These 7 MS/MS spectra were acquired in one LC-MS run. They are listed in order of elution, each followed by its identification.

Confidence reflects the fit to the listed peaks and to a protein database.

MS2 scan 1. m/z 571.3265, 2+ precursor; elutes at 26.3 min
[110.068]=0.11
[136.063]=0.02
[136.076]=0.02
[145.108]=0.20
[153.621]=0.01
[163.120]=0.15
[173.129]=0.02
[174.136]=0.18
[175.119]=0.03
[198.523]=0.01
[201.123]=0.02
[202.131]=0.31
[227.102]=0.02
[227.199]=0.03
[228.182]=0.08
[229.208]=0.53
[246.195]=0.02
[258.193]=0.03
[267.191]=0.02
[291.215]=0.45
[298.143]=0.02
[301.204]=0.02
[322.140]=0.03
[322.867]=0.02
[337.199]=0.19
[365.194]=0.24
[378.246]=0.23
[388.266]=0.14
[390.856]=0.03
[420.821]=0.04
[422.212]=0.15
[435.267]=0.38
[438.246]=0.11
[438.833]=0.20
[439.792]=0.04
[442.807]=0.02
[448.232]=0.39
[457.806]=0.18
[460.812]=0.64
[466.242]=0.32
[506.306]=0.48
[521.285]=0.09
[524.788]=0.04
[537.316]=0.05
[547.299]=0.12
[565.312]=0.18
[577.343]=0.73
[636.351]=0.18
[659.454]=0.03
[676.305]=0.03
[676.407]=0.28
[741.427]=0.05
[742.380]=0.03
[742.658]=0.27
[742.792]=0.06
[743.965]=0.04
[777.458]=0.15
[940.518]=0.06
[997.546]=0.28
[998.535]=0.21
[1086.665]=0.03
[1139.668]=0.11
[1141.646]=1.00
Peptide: (itraq4)-GYTVAAGSK(itraq4) [99%]
Monoisotopic mass: 1140.6383 Da; Precursor mass error: +0.2 ppm; Matched intensity: 62%; Neutral mass: 1140.638 Da
Peak assignments:
291.215: y1
378.246: y2
435.267: y3
506.306: y4
577.343: y5
676.407: y6
777.458: y7
940.518: y8
202.131: b1
365.194: b2
466.242: b3
565.312: b4
636.351: b5
448.232: b3-H2O
547.299: b4-H2O
174.136: a1
337.199: a2
438.246: a3
537.316: a4
1141.646: precursor
173.129: internal-TV-CO
201.123: internal-TV
136.076: Y immonium
145.108: cleaved tag

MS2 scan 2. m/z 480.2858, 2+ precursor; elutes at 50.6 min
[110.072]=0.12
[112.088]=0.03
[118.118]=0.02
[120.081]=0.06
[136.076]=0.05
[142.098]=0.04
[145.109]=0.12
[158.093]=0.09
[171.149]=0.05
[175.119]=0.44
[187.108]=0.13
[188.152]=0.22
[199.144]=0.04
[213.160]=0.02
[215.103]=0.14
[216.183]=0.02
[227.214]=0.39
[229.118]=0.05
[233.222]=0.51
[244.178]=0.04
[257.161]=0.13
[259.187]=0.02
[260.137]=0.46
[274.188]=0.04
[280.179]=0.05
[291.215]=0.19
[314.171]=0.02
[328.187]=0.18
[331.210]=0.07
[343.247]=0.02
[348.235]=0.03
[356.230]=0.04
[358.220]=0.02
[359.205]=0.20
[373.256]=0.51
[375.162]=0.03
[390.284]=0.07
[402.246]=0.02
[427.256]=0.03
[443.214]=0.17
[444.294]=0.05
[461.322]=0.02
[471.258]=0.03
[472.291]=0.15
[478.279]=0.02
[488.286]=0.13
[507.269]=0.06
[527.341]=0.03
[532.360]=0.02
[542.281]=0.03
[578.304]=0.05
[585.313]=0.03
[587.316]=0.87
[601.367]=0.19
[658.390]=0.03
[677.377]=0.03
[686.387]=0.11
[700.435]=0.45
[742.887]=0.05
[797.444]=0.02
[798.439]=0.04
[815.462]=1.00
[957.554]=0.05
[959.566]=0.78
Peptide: (itraq4)-DVLDVVR [99%]
Monoisotopic mass: 958.5569 Da; Precursor mass error: +0.1 ppm; Matched intensity: 61%; From protein: Tryptophan synthase alpha chain (trpA, Q5F9Y6); Species: Neisseria gonorrhoeae; Neutral mass: 958.557 Da
Peak assignments:
175.119: y1
274.188: y2
373.256: y3
488.286: y4
601.367: y5
700.435: y6
260.137: b1
359.205: b2
472.291: b3
587.316: b4
686.387: b5
158.093: y1-NH3
257.161: y2-NH3
356.230: y3-NH3
471.258: y4-NH3
331.210: a2
444.294: a3
658.390: a5
959.566: precursor
171.149: internal-VV-CO
187.108: internal-DV-CO
199.144: internal-VV
213.160: internal-VL
215.103: internal-DV
229.118: internal-LD
314.171: internal-DVV
328.187: internal-VLD
427.256: internal-VLDV
112.088: R-NH3 immonium
145.109: cleaved tag

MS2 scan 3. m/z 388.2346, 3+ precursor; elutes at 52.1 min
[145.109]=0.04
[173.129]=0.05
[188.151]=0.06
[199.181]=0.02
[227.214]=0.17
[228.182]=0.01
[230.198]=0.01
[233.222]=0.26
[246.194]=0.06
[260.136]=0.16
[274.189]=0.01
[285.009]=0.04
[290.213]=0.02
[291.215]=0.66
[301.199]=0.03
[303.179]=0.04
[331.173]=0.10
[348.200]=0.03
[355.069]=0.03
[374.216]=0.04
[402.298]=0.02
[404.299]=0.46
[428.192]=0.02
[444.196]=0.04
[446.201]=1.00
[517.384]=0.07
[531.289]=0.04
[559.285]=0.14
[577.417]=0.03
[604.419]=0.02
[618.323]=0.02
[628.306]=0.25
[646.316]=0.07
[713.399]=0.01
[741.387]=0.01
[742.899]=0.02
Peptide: (itraq4)-DADLSLIK(itraq4) [99%]
Monoisotopic mass: 1161.6849 Da; Precursor mass error: -2.5 ppm; Matched intensity: 77%; From protein: Ketol-acid reductoisomerase (NADP(+)) (ilvC, Q5F7E5); Species: Neisseria gonorrhoeae; Neutral mass: 1161.682 Da
Peak assignments:
291.215: y1
404.299: y2
517.384: y3
604.419: y4
260.136: b1
331.173: b2
446.201: b3
559.285: b4
646.316: b5
274.189: y1-NH3
428.192: b3-H2O
628.306: b5-H2O
741.387: b6-H2O
303.179: a2
531.289: a4
618.323: a5
145.109: cleaved tag

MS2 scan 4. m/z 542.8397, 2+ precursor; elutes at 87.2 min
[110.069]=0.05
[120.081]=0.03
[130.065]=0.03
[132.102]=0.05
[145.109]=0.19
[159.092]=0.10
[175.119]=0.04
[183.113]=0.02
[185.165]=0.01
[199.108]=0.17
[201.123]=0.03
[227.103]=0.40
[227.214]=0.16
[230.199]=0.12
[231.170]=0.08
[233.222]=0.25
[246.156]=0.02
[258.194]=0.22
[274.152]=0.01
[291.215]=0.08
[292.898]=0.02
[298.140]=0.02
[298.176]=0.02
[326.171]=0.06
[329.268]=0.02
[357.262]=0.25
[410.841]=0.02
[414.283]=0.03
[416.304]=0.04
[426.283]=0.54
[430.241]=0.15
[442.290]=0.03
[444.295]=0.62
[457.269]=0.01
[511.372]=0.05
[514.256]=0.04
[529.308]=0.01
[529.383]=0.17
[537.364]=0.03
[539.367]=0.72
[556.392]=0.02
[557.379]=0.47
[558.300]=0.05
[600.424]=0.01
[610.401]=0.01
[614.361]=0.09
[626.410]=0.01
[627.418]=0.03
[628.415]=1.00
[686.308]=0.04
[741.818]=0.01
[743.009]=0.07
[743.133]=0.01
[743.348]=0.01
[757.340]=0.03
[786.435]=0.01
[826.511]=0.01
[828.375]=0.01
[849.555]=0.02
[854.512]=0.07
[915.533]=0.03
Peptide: (itraq4)-IVSLAPEVL [99%]
Monoisotopic mass: 1083.6661 Da; Precursor mass error: -1.2 ppm; Matched intensity: 76%; From protein: Large ribosomal subunit protein uL14 (rplN, Q5F5T7); Species: Neisseria gonorrhoeae; Neutral mass: 1083.665 Da
Peak assignments:
132.102: y1
231.170: y2
457.269: y4
258.194: b1
357.262: b2
444.295: b3
557.379: b4
628.415: b5
854.512: b7
426.283: b3-H2O
539.367: b4-H2O
610.401: b5-H2O
230.199: a1
329.268: a2
416.304: a3
529.383: a4
600.424: a5
826.511: a7
183.113: internal-SL-H2O
199.108: internal-PE-CO
201.123: internal-SL
227.103: internal-PE
298.140: internal-APE
326.171: internal-PEV
145.109: cleaved tag

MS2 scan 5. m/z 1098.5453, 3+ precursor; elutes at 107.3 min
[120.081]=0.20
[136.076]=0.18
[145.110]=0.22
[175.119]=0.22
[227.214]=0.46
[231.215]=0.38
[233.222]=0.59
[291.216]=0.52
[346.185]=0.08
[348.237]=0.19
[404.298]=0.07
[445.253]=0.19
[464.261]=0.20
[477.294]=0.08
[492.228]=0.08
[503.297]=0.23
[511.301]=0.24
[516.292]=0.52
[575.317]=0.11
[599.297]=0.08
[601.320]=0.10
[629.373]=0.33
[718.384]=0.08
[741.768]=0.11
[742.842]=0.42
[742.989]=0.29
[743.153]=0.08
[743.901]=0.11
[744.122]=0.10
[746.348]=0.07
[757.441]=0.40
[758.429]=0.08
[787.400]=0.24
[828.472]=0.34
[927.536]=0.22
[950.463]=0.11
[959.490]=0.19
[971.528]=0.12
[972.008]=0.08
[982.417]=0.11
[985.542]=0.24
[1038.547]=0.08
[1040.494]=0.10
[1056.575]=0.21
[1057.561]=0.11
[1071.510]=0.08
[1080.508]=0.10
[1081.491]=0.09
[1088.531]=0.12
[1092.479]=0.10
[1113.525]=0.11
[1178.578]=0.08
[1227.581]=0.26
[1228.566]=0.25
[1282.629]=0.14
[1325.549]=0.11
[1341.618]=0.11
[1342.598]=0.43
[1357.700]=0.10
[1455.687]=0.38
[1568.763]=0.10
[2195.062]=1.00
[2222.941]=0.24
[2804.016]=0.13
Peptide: (itraq4)-NSVALQAVENGEIDAALINNYYWHAFAR [90%]
Monoisotopic mass: 3292.6387 Da; Precursor mass error: -7.5 ppm; Matched intensity: 32%; Neutral mass: 3292.614 Da
Peak assignments:
175.119: y1
464.261: y4
601.320: y5
787.400: y6
950.463: y7
1113.525: y8
1227.581: y9
1341.618: y10
346.185: b2
445.253: b3
516.292: b4
629.373: b5
757.441: b6
828.472: b7
927.536: b8
1056.575: b9
120.081: F immonium
136.076: Y immonium
145.110: cleaved tag

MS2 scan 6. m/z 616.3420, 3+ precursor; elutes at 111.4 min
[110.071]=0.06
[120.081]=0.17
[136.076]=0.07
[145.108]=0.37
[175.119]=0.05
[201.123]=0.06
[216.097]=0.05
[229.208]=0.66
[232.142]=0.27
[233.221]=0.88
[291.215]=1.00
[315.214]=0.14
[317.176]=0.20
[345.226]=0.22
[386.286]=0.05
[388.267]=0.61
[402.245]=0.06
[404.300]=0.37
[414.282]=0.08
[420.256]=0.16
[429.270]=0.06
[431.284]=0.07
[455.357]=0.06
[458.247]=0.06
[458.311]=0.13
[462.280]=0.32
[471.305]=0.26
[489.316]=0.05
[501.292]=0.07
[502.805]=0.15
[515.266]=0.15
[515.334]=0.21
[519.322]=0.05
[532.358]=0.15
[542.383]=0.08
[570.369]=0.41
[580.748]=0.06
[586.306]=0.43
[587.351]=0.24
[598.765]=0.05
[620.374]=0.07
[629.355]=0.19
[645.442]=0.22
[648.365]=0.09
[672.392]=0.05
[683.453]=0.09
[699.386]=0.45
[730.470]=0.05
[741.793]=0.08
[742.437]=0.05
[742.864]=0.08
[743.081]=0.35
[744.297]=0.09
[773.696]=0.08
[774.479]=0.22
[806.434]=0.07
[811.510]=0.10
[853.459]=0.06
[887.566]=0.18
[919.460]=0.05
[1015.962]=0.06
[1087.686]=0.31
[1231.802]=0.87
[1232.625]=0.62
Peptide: (itraq4)-GAQGGAILTGADATVEK(itraq4) [99%]
Monoisotopic mass: 1846.0040 Da; Precursor mass error: +0.1 ppm; Matched intensity: 22%; From protein: Carbamoyl phosphate synthase small chain (carA, Q50983); Species: Neisseria gonorrhoeae; Neutral mass: 1846.004 Da
Peak assignments:
291.215: y1
420.256: y2
519.322: y3
620.374: y4
806.434: y6
458.247: b4
515.266: b5
586.306: b6
699.386: b7
402.245: y2-H2O
145.108: cleaved tag
Another precursor seems to contribute: (itraq4)-SILEIQLK(itraq4), 2+, precursor 616.40. Ions: b2 345.226, y2 404.300, b3 458.311, y3 532.358, b4 587.351, y4 645.442, y5 774.479, y6 887.566

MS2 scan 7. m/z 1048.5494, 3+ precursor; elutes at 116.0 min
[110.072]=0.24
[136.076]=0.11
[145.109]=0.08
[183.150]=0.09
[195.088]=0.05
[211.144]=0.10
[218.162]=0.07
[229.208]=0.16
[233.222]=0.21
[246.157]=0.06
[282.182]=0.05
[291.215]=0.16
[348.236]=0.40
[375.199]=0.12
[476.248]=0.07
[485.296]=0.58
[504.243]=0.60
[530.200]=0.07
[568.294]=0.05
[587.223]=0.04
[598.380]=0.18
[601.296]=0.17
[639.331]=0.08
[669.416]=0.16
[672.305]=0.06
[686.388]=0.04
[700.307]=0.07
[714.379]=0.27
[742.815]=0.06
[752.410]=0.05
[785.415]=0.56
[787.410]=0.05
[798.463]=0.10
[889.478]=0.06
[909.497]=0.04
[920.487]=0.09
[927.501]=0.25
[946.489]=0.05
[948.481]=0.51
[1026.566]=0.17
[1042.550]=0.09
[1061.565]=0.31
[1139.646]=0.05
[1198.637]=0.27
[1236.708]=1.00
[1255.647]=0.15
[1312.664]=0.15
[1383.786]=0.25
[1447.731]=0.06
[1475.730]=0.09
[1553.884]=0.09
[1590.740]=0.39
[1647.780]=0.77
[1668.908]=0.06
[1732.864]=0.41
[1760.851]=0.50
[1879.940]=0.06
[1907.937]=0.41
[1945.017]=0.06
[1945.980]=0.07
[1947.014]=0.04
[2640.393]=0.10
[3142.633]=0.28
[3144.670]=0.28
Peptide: (itraq4)-TEEPIAYLHGGYDGIFPLVEEALHGK(itraq4) [99%]
Monoisotopic mass: 3142.6219 Da; Precursor mass error: +1.4 ppm; Matched intensity: 81%; From protein: peptidylprolyl isomerase (slyD, A0A1D3F6H5); Species: Neisseria gonorrhoeae; Neutral mass: 3142.626 Da
Peak assignments:
291.215: y1
348.236: y2
485.296: y3
598.380: y4
669.416: y5
798.463: y6
927.501: y7
1026.566: y8
1139.646: y9
1236.708: y10
1383.786: y11
1553.884: y13
1668.908: y14
2640.393: y23
246.157: b1
375.199: b2
504.243: b3
601.296: b4
714.379: b5
785.415: b6
948.481: b7
1061.565: b8
1255.647: b10
1312.664: b11
1475.730: b12
1647.780: b14
1760.851: b15
1907.937: b16
909.497: y7-H2O
218.162: a1
476.248: a3
686.388: a5
920.487: a7
1447.731: a12
1732.864: a15
1879.940: a16
1042.550: precursor-H2O+++
183.150: internal-PI-CO
195.088: internal-HG
211.144: internal-PI
282.182: internal-PIA
568.294: internal-PLVEE
639.331: internal-PLVEEA
110.072: H immonium
136.076: Y immonium
145.109: cleaved tag

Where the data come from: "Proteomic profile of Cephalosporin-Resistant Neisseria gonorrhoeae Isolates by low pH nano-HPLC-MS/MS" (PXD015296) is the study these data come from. The biological material was derived from Neisseria gonorrhoeae. Experimental condition: material: cells; medium: GC agar; time: 20 h growth; extract: whole-cell lysate, tryptic peptides; itraq channels: reference strain ATCC 49226 (114) and three cephalosporin-resistant clinical isolates (115, 116, 117). The protease used was trypsin. Source instrument: Q Exactive.